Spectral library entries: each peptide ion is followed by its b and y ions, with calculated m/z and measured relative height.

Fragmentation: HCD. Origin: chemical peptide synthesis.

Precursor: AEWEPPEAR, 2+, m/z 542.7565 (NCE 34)
	moz=175.119; ab=0.04; assignment=y1
	moz=201.087; ab=0.10; assignment=b2
	moz=236.629; ab=0.02; assignment=y4^2
	moz=246.156; ab=0.11; assignment=y2
	moz=285.156; ab=0.25; assignment=y5^2
	moz=375.199; ab=0.01; assignment=y3
	moz=387.166; ab=0.06; assignment=b3
	moz=472.251; ab=0.09; assignment=y4
	moz=516.209; ab=0.03; assignment=b4
	moz=569.304; ab=1.00; assignment=y5
	moz=698.347; ab=0.12; assignment=y6
	moz=884.426; ab=0.14; assignment=y7

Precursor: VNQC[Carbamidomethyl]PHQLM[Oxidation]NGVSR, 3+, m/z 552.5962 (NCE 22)
	moz=214.119; ab=0.32; assignment=b2
	moz=342.177; ab=0.13; assignment=b3
	moz=502.208; ab=0.08; assignment=b4
	moz=529.264; ab=0.11; assignment=y9^2
	moz=532.284; ab=0.09; assignment=y5
	moz=562.752; ab=0.04; assignment=b9^2
	moz=577.790; ab=0.64; assignment=y10^2
	moz=657.806; ab=0.49; assignment=y11^2
	moz=679.319; ab=0.04; assignment=y6
	moz=721.835; ab=1.00; assignment=y12^2
	moz=778.856; ab=0.72; assignment=y13^2

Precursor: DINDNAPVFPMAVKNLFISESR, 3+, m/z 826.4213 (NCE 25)
	moz=229.118; ab=0.08; assignment=b2
	moz=262.151; ab=0.02; assignment=y2
	moz=343.161; ab=0.04; assignment=b3
	moz=458.188; ab=0.04; assignment=b4
	moz=478.226; ab=0.02; assignment=y4
	moz=572.231; ab=0.02; assignment=b5
	moz=591.310; ab=0.02; assignment=y5
	moz=643.268; ab=0.14; assignment=b6
	moz=738.378; ab=0.03; assignment=y6
	moz=746.403; ab=0.23; assignment=y13^2
	moz=819.937; ab=0.17; assignment=y14^2
	moz=851.462; ab=0.01; assignment=y7
	moz=869.471; ab=0.03; assignment=y15^2
	moz=917.998; ab=1.00; assignment=y16^2
	moz=953.516; ab=0.20; assignment=y17^2
	moz=965.505; ab=0.03; assignment=y8
	moz=1010.538; ab=0.14; assignment=y18^2
	moz=1068.051; ab=0.08; assignment=y19^2
	moz=1093.600; ab=0.04; assignment=y9
	moz=1125.073; ab=0.17; assignment=y20^2
	moz=1192.668; ab=0.01; assignment=y10
	moz=1263.706; ab=0.01; assignment=y11
	moz=1491.799; ab=0.07; assignment=y13

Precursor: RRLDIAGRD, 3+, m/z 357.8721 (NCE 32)
	moz=134.045; ab=0.03; assignment=y1
	moz=157.108; ab=0.12; assignment=b2^2
	moz=209.606; ab=0.02; assignment=y4^2
	moz=213.650; ab=0.02; assignment=b3^2
	moz=271.164; ab=1.00; assignment=b4^2
	moz=290.146; ab=0.01; assignment=y2
	moz=313.210; ab=0.03; assignment=b2
	moz=327.706; ab=0.04; assignment=b5^2
	moz=347.167; ab=0.24; assignment=y3
	moz=363.224; ab=0.05; assignment=b6^2
	moz=391.735; ab=0.08; assignment=b7^2
	moz=418.204; ab=0.56; assignment=y4
	moz=426.294; ab=0.01; assignment=b3
	moz=458.254; ab=0.02; assignment=y8^2
	moz=531.289; ab=0.39; assignment=y5
	moz=646.315; ab=0.06; assignment=y6
	moz=759.400; ab=0.04; assignment=y7

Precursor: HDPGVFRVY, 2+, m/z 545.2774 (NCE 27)
	moz=253.093; ab=0.67; assignment=b2
	moz=405.206; ab=0.01; assignment=b7^2
	moz=419.235; ab=0.03; assignment=y7^2
	moz=584.319; ab=0.02; assignment=y4
	moz=740.409; ab=0.03; assignment=y6
	moz=837.462; ab=1.00; assignment=y7
	moz=952.489; ab=0.09; assignment=y8